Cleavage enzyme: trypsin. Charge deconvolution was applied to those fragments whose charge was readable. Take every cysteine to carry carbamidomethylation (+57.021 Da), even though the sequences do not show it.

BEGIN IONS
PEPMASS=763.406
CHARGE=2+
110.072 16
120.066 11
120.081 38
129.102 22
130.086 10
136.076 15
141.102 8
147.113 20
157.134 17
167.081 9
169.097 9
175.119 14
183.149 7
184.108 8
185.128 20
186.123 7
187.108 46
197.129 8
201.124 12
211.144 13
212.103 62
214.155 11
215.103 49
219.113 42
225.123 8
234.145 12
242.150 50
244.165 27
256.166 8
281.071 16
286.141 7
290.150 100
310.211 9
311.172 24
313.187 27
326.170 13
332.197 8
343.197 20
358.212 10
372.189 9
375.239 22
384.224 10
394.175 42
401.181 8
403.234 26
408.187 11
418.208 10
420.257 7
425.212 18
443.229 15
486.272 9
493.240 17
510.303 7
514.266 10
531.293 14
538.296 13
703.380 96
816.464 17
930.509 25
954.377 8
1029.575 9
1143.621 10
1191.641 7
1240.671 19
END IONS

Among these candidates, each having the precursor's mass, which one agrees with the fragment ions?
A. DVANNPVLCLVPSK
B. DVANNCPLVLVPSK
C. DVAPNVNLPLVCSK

It's C: DVAPNVNLPLVCSK. b and y ion matches: 7 for A, 5 for B and 12 for C.

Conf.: almost certain, 99%
Peak identities: 703.380 y6, 215.103 b2, 187.108 a2, 394.175 y3, 930.509 y8, 311.172 internal-PNV, 129.102 y1-H2O, 147.113 y1, 1240.671 y11, 425.212 internal-PNVN, 816.464 y7, 493.240 y4, 538.296 internal-PNVNL, 234.145 y2, 130.086 y1-NH3, 1143.621 y10, 310.211 internal-PLV, 1029.575 y9, 286.141 b3